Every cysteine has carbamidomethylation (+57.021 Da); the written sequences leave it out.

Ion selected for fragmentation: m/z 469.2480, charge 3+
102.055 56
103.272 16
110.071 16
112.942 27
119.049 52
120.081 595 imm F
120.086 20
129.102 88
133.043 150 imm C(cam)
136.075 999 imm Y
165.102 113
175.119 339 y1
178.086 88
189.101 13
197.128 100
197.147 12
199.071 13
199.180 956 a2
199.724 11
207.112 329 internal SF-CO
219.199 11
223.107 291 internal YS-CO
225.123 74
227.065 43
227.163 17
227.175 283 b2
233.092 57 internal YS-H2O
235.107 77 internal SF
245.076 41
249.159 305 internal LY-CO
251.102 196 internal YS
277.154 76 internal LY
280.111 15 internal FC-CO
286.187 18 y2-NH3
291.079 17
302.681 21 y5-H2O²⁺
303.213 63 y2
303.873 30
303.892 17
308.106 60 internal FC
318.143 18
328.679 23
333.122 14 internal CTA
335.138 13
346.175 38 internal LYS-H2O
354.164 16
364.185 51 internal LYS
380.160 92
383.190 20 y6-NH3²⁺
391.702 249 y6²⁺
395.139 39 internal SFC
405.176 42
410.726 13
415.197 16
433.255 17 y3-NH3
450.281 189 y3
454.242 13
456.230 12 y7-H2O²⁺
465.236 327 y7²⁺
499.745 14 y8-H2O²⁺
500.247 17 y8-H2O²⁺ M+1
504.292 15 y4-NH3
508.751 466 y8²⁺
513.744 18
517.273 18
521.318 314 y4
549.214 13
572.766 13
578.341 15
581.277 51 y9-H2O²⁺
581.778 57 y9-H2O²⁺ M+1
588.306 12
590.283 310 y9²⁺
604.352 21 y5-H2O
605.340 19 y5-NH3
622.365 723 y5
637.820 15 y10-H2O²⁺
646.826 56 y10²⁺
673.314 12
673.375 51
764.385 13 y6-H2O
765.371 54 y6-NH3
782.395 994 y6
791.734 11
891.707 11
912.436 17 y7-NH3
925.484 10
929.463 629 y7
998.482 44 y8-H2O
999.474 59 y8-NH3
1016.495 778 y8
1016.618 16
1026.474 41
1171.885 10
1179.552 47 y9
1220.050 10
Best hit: ILYSFCTAFKR - firm, 99%
Elemental formula: C66H100N16O16S | Theoretical neutral mass: 1404.7224 Da | Bond coverage: 10 of 10 | Source protein: Rab GTPase-activating protein 1-like (RABGAP1L, Q5R372) | Location: 243-253 | Measured neutral mass: 1404.722 Da | Order not shown by the fragments: none

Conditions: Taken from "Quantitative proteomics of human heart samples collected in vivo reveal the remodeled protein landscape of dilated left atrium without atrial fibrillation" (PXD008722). Origin (species): Homo sapiens. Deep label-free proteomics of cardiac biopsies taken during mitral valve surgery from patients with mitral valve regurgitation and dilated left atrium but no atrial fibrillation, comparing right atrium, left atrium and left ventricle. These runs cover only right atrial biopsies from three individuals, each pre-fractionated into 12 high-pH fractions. The digesting enzyme was trypsin. For these measurements the instrument was Q Exactive and fragmentation was done by HCD.